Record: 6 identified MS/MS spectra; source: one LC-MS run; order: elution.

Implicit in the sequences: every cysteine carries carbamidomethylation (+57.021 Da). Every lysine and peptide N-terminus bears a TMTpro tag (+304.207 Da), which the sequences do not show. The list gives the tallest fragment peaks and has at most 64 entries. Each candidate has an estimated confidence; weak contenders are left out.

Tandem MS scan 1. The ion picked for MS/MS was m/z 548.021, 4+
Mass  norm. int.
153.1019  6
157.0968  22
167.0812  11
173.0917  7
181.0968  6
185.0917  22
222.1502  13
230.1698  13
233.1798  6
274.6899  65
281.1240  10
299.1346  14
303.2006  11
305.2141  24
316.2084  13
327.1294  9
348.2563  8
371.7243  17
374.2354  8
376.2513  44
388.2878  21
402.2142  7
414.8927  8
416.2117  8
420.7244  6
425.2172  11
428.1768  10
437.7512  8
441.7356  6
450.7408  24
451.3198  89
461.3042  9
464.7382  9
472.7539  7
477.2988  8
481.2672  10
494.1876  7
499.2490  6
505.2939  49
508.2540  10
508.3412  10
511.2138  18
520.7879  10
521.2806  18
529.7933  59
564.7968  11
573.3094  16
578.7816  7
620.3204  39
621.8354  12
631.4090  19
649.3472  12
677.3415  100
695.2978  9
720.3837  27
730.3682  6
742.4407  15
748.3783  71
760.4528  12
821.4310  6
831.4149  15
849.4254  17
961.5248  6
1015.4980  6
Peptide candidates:
* AEDGATPSPSNET[+79.9663]PK - 0.98
Monoisotopic mass: 2188.0546 Da; Bond coverage: 9 of 14; From protein: Myristoylated alanine-rich C-kinase substrate (MARCKS, P29966)
Peak identities:
| m/z | ion |
|---|---|
| 157.0968 | internal PS-CO |
| 167.0812 | internal PS-H2O |
| 173.0917 | internal AT |
| 185.0917 | internal PS |
| 274.6899 | y2^2 |
| 281.1240 | internal PSN-H2O |
| 299.1346 | internal PSN |
| 305.2141 | intact tag |
| 316.2084 | y3-H3PO4^2 |
| 348.2563 | a1 |
| 376.2513 | b1 |
| 428.1768 | internal PSNE |
| 437.7512 | y5-H3PO4^2 |
| 451.3198 | y1 |
| 477.2988 | a2 |
| 481.2672 | y6-H3PO4^2 |
| 505.2939 | b2 |
| 529.7933 | y7-H3PO4^2 |
| 573.3094 | y8-H3PO4^2 |
| 578.7816 | y7^2 |
| 620.3204 | b3 |
| 621.8354 | y9-H3PO4^2 |
| 631.4090 | y3-H3PO4 |
| 649.3472 | a4 |
| 677.3415 | b4 |
| 720.3837 | a5 |
| 730.3682 | b5-H2O |
| 748.3783 | b5 |
| 760.4528 | y4-H3PO4 |
| 821.4310 | a6 |
| 831.4149 | b6-H2O |
| 849.4254 | b6 |
| 961.5248 | y6-H3PO4 |
| 1015.4980 | b8-H2O |

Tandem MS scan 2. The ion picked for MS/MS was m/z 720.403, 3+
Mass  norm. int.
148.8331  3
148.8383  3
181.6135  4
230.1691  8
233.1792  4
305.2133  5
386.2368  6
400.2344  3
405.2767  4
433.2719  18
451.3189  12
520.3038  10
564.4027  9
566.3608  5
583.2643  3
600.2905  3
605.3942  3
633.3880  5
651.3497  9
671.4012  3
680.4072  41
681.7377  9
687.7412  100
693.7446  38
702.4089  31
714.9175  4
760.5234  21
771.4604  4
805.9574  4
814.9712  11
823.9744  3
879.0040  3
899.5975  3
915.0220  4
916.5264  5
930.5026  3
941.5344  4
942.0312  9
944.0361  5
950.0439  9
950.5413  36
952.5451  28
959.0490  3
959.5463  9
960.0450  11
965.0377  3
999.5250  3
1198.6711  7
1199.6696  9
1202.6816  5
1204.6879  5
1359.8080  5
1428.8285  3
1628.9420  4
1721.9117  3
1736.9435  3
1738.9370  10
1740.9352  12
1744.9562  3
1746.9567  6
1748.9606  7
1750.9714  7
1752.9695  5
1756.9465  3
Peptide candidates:
* QSLS[+79.9663]PMSQRPVLK - 0.99
Monoisotopic mass: 2158.1831 Da; Bond coverage: 8 of 12; From protein: Protein diaphanous homolog 3 (DIAPH3, Q9NSV4)
Peak identities:
| m/z | ion |
|---|---|
| 305.2133 | intact tag |
| 405.2767 | a1 |
| 433.2719 | b1 |
| 451.3189 | y1 |
| 520.3038 | b2 |
| 564.4027 | y2 |
| 566.3608 | y7^2 |
| 600.2905 | internal PMSQR |
| 605.3942 | a3 |
| 633.3880 | b3 |
| 651.3497 | b9-H3PO4^2 |
| 671.4012 | y9-H2O^2 |
| 680.4072 | y9^2 |
| 687.7412 | parent-H3PO4^3 |
| 702.4089 | b4-H3PO4 |
| 714.9175 | y10-H3PO4^2 |
| 760.5234 | y4 |
| 771.4604 | y11-H3PO4^2 |
| 805.9574 | b12-H3PO4^2 |
| 814.9712 | y12-H3PO4^2 |
| 899.5975 | y5-NH3 |
| 930.5026 | b6-H3PO4 |
| 1359.8080 | y9 |
| 1428.8285 | y10-H3PO4 |
| 1628.9420 | y12-H3PO4 |

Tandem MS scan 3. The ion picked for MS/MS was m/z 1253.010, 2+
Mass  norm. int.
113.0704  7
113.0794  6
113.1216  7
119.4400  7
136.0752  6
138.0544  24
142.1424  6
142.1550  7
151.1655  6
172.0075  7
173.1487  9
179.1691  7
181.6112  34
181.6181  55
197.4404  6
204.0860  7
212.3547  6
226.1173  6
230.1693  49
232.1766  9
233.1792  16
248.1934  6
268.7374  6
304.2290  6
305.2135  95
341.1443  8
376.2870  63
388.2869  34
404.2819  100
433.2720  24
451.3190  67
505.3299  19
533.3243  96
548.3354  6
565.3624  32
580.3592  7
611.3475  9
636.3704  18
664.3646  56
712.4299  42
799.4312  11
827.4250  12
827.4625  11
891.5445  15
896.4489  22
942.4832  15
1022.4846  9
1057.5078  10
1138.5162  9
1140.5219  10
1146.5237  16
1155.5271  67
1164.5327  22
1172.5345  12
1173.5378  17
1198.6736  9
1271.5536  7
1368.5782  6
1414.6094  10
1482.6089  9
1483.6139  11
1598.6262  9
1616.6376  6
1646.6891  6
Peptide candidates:
* VEMYS[+79.9663]GS[+79.9663]DDDDDFNK - 0.99
Monoisotopic mass: 2503.9989 Da; Bond coverage: 11 of 14; From protein: Eukaryotic translation initiation factor 5B (EIF5B, O60841)
Peak identities:
| m/z | ion |
|---|---|
| 136.0752 | imm. Y |
| 305.2135 | intact tag |
| 376.2870 | a1 |
| 404.2819 | b1 |
| 451.3190 | y1 |
| 505.3299 | a2 |
| 533.3243 | b2 |
| 548.3354 | y2-NH3 |
| 565.3624 | y2 |
| 636.3704 | a3 |
| 664.3646 | b3 |
| 712.4299 | y3 |
| 799.4312 | a4 |
| 827.4250 | b4 |
| 827.4625 | y4 |
| 896.4489 | b5-H3PO4 |
| 942.4832 | y5 |
| 1057.5078 | y6 |
| 1172.5345 | y7 |
| 1173.5378 | y7+i |

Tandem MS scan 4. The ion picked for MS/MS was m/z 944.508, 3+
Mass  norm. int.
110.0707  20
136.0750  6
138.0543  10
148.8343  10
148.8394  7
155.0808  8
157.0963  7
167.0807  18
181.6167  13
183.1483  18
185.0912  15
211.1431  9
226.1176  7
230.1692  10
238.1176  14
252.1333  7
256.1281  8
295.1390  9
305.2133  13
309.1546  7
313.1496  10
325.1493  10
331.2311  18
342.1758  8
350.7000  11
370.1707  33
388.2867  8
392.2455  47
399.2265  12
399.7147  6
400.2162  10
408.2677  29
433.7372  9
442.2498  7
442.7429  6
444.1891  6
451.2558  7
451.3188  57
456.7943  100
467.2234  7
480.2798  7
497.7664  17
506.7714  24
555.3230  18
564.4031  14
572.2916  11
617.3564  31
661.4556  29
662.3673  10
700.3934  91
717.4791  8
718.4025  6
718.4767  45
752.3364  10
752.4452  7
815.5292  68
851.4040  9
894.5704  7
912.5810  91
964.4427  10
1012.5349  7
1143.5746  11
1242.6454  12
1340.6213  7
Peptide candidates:
* SPQT[+79.9663]PSQMVPLPSANPPGPLK - 0.95
Monoisotopic mass: 2830.4949 Da; Bond coverage: 9 of 20; From protein: B-cell CLL/lymphoma 9-like protein (BCL9L, Q86UU0)
Peak identities:
| m/z | ion |
|---|---|
| 155.0808 | internal PG |
| 157.0963 | internal PS-CO |
| 167.0807 | internal PS-H2O |
| 183.1483 | internal PL-CO |
| 185.0912 | internal PS |
| 211.1431 | internal PL |
| 226.1176 | internal PQ |
| 238.1176 | internal PSA-H2O |
| 252.1333 | internal PPG |
| 256.1281 | internal PSA |
| 295.1390 | internal PSQ-H2O |
| 305.2133 | intact tag |
| 309.1546 | internal NPP |
| 313.1496 | internal PSQ |
| 331.2311 | y3^2 |
| 370.1707 | internal PSAN |
| 392.2455 | b1 |
| 408.2677 | y5^2 |
| 444.1891 | internal PSQM |
| 451.3188 | y1 |
| 456.7943 | y6^2 |
| 467.2234 | internal PSANP |
| 564.4031 | y2 |
| 617.3564 | b3 |
| 661.4556 | y3 |
| 700.3934 | b4-H3PO4 |
| 718.4767 | y4 |
| 815.5292 | y5 |
| 912.5810 | y6 |
| 964.4427 | b6-H2O |
| 1012.5349 | b7-H3PO4 |
| 1143.5746 | b8-H3PO4 |
| 1242.6454 | b9-H3PO4 |
| 1340.6213 | b9 |

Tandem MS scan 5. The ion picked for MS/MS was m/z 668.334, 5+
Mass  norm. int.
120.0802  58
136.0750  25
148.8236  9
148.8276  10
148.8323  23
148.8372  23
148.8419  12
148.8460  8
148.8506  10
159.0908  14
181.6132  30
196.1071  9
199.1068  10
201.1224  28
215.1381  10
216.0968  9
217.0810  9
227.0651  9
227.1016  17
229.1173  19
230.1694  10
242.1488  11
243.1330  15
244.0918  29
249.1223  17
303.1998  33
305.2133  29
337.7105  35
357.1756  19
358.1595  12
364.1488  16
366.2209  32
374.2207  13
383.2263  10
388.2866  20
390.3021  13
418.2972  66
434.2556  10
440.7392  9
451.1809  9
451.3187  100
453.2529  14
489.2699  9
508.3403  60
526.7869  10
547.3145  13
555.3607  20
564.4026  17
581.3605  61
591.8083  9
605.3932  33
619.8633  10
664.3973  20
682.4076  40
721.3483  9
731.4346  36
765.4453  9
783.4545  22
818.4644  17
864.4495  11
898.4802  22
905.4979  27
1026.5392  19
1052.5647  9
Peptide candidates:
* LYTTDQSTFDILQDLEFSSGS[+79.9663]PGK - 0.99
Monoisotopic mass: 3336.6300 Da; Bond coverage: 9 of 23; From protein: Glucocorticoid receptor (NR3C1, P04150)
Peak identities:
| m/z | ion |
|---|---|
| 120.0802 | imm. F |
| 136.0750 | imm. Y |
| 201.1224 | internal DI-CO |
| 215.1381 | internal LE-CO |
| 216.0968 | internal QS |
| 217.0810 | internal TD |
| 229.1173 | internal DI |
| 242.1488 | internal LQ |
| 243.1330 | internal LE |
| 244.0918 | internal DQ |
| 249.1223 | internal TF |
| 303.1998 | y3^2 |
| 305.2133 | intact tag |
| 337.7105 | y4-H3PO4^2 |
| 357.1756 | internal LQD |
| 358.1595 | internal DLE |
| 364.1488 | internal TFD |
| 366.2209 | y5-H3PO4^2 |
| 390.3021 | a1 |
| 418.2972 | b1 |
| 451.1809 | internal STFD |
| 451.3187 | y1 |
| 453.2529 | y7-H3PO4^2 |
| 489.2699 | internal FDIL |
| 508.3403 | y2 |
| 526.7869 | y8-H3PO4^2 |
| 581.3605 | b2 |
| 605.3932 | y3 |
| 664.3973 | b3-H2O |
| 682.4076 | b3 |
| 731.4346 | y5-H3PO4 |
| 765.4453 | b4-H2O |
| 783.4545 | b4 |
| 818.4644 | y6-H3PO4 |
| 898.4802 | b5 |
| 905.4979 | y7-H3PO4 |
| 1026.5392 | b6 |
| 1052.5647 | y8-H3PO4 |

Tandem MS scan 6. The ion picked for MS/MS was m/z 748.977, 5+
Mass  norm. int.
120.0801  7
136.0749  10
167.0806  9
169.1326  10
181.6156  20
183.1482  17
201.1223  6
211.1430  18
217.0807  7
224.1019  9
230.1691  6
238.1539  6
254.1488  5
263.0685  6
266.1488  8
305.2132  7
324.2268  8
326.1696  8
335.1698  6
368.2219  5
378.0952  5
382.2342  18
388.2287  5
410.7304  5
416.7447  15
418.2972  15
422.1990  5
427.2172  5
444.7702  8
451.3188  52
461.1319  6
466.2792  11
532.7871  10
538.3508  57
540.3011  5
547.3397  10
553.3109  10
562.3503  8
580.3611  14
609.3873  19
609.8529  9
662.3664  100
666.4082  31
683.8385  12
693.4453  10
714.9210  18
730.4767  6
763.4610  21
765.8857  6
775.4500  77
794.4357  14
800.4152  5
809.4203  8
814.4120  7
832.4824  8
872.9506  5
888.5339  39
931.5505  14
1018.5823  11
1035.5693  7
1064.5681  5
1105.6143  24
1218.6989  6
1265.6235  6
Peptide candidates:
* LEDILM[+15.9949]DDTLS[+79.9663]PVGVTDPLLSSVS[+79.9663]PGASK - 0.95
Monoisotopic mass: 3739.8417 Da; Bond coverage: 12 of 28; From protein: Microphthalmia-associated transcription factor (MITF, O75030)
Peak identities:
| m/z | ion |
|---|---|
| 183.1482 | internal PL-CO |
| 201.1223 | internal VT |
| 211.1430 | internal PL |
| 217.0807 | internal DT |
| 254.1488 | internal PVG |
| 263.0685 | internal M[+15.9949]D |
| 305.2132 | intact tag |
| 324.2268 | internal PLL |
| 326.1696 | internal DPL |
| 378.0952 | internal M[+15.9949]DD |
| 382.2342 | y5^2 |
| 416.7447 | y6-H3PO4^2 |
| 418.2972 | b1 |
| 427.2172 | internal TDPL |
| 451.3188 | y1 |
| 466.2792 | y7-H3PO4^2 |
| 538.3508 | y2 |
| 547.3397 | b2 |
| 553.3109 | y9-H3PO4^2 |
| 609.3873 | y3 |
| 609.8529 | y10-H3PO4^2 |
| 662.3664 | b3 |
| 666.4082 | y4 |
| 714.9210 | y12-H3PO4^2 |
| 763.4610 | y5 |
| 775.4500 | b4 |
| 832.4824 | y6-H3PO4 |
| 888.5339 | b5 |
| 931.5505 | y7-H3PO4 |
| 1018.5823 | y8-H3PO4 |
| 1035.5693 | b6 |
| 1105.6143 | y9-H3PO4 |
| 1218.6989 | y10-H3PO4 |
| 1265.6235 | b8 |

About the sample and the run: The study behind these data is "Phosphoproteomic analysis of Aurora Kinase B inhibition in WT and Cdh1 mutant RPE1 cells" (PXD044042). Organism: Homo sapiens. Recorded for this sample: strain: RPE1; material: cells; tmt mix: wild type and Cdh1 mutant, barasertib and untreated. Enzyme used for proteolysis: trypsin. Fragmentation was carried out by HCD, with Orbitrap Eclipse as the instrument.